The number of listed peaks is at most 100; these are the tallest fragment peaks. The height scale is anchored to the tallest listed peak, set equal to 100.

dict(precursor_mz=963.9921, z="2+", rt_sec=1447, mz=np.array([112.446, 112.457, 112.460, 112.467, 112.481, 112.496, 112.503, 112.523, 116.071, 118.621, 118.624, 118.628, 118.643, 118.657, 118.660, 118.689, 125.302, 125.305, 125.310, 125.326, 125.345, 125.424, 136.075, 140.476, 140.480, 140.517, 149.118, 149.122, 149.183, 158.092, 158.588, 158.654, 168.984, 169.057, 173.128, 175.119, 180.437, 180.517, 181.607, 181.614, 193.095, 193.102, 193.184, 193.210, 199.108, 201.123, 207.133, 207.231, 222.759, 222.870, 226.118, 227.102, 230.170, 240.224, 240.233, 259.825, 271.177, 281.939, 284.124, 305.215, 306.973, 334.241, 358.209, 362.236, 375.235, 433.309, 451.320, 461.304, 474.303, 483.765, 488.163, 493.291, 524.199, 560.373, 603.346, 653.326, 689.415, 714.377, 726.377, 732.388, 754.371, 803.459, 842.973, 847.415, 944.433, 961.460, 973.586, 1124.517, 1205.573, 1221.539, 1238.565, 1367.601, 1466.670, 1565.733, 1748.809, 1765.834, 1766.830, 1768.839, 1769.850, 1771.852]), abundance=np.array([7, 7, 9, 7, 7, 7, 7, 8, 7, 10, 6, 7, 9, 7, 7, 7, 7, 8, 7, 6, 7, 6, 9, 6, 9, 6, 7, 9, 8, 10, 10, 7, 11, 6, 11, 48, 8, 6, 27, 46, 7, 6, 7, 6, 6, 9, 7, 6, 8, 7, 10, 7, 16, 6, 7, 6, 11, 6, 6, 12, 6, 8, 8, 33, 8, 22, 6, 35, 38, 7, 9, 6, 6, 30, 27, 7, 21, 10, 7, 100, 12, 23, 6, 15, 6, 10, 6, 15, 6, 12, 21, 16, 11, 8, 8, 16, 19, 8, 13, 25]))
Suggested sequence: (tmtpro)-GVVENYNDEEVSIR
Assignment confidence: secure
Modifications: a TMTpro tag on the N-terminus
Intensity explained: 49%
Bonds covered: 12 of 13
Protein: Ubiquitin carboxyl-terminal hydrolase 1 (USP1, O94782)
Protein positions: 634-647
Organism: Homo sapiens
Order taken from the database: S12-I13
Assigned peaks: {"y1+": 175.119, "y3+": 375.235, "y4+": 474.303, "y5+": 603.346, "y6+": 732.388, "y7+": 847.415, "y8+": 961.460, "y9+": 1124.517, "y10+": 1238.565, "y11+": 1367.601, "y12+": 1466.670, "y13+": 1565.733, "b1+": 362.236, "b2+": 461.304, "b3+": 560.373, "b4+": 689.415, "b5+": 803.459, "y1-NH3+": 158.092, "y2-NH3+": 271.177, "y3-NH3+": 358.209, "y6-H2O+": 714.377, "y8-NH3+": 944.433, "y10-NH3+": 1221.539, "a1+": 334.241, "a2+": 433.309, "int. SI-CO": 173.128, "int. SI": 201.123, "int. NDEE": 488.163, "immonium Y": 136.075, "cleaved tag": 305.215}

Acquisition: The sample was prepared from Homo sapiens. The protease used was trypsin. Mass spectrometer Orbitrap Eclipse, fragmentation HCD.